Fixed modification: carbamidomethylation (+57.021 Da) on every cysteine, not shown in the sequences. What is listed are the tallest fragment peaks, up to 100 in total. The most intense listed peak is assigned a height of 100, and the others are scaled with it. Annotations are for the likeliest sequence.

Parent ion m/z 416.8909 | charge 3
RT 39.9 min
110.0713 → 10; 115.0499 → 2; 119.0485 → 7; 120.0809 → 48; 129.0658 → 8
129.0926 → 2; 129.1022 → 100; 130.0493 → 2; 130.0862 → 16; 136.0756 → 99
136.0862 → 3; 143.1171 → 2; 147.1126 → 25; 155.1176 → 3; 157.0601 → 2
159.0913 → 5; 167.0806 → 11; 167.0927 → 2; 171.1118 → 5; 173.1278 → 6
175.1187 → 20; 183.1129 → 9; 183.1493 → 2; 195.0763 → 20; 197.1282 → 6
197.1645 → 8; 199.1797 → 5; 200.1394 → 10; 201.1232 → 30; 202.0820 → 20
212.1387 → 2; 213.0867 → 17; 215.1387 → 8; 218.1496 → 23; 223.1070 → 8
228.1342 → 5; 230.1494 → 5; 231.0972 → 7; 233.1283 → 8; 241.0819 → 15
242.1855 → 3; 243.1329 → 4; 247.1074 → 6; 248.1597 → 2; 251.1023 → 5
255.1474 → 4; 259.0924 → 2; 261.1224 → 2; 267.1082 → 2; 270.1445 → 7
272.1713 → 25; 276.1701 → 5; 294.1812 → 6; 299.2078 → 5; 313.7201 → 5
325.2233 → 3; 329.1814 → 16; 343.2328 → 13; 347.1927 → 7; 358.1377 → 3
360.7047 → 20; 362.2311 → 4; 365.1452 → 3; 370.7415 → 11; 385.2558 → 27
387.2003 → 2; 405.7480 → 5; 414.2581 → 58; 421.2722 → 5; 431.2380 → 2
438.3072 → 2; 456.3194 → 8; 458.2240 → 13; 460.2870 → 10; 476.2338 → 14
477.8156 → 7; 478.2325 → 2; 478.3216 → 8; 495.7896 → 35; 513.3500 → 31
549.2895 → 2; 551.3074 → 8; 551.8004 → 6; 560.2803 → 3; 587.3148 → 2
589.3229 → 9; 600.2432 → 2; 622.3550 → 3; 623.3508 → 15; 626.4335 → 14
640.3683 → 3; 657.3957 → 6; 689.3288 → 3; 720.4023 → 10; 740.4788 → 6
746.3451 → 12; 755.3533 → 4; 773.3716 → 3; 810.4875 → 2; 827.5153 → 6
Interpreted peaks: 175.1187 [y1], 272.1713 [y2], 385.2558 [y3], 513.3500 [y4], 626.4335 [y5], 313.7201 [y5(2+)], 740.4788 [y6], 370.7415 [y6(2+)], 827.5153 [y7], 414.2581 [y7(2+)], 495.7896 [y8(2+)], 259.0924 [b2], 255.1474 [y2-NH3], 362.2311 [y6-NH3(2+)], 810.4875 [y7-NH3], 405.7480 [y7-NH3(2+)], 551.3074 [y9-H2O(2+)], 551.8004 [y9-NH3(2+)], 241.0819 [b2-H2O], 231.0972 [a2], 365.1452 [internal YSN], 478.2325 [internal YSNL], 136.0756 [immonium Y]
Call: EEYSNLKLPR (confidence 99%)
Calculated monoisotopic mass: 1247.6510 Da
Precursor error: -0.1 ppm
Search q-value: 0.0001
Protein: Attractin (ATRN, O75882)
Position in protein: 332-341
Order not fixed by the main ion series: none
Likely co-fragmented peptide: FKDLGEEHFK, 3+, precursor 417.21. Ions: 147.1126 [y1], 276.1701 [b2], 294.1812 [y2], 431.2380 [y3], 560.2803 [y4], 689.3288 [y5], 746.3451 [y6]

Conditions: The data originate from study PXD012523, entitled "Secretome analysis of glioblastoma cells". The sample originates from Homo sapiens. Sample details: strain: LN308 glioblastoma cell line; material: conditioned medium (secretome); medium: serum-free DMEM; extract: ethanol-precipitated proteins, tryptic digest. Digest: trypsin. Note that the data were acquired on Q Exactive with HCD fragmentation.